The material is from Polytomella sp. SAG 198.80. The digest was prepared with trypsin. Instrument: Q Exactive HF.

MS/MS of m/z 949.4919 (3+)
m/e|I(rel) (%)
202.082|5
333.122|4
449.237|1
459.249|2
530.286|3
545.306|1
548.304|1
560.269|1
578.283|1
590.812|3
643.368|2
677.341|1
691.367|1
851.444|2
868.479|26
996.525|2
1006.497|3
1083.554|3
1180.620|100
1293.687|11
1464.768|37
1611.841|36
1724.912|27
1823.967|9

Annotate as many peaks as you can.
459.249 y_3; 530.286 y_4; 643.368 y_5; 868.479 y_7; 996.525 y_8; 1083.554 y_9; 1180.620 y_10; 590.812 y_10++; 1293.687 y_11; 1464.768 y_13; 1611.841 y_14; 1724.912 y_15; 1823.967 y_16; 202.082 b_2; 333.122 b_3; 851.444 y_7-NH3; 449.237 internal TAYL

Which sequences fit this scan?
{"SNMLETAYLVLFGNLPSQPQLAHFR": "secure, 99%"}

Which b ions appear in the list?
b2 and b3.

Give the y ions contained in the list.
y3, y4, y5, y7, y8, y9, y10, y11, y13, y14, y15 and y16.

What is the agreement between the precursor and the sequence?
The m/z calculates to 949.4934, so the error is -1.6 ppm.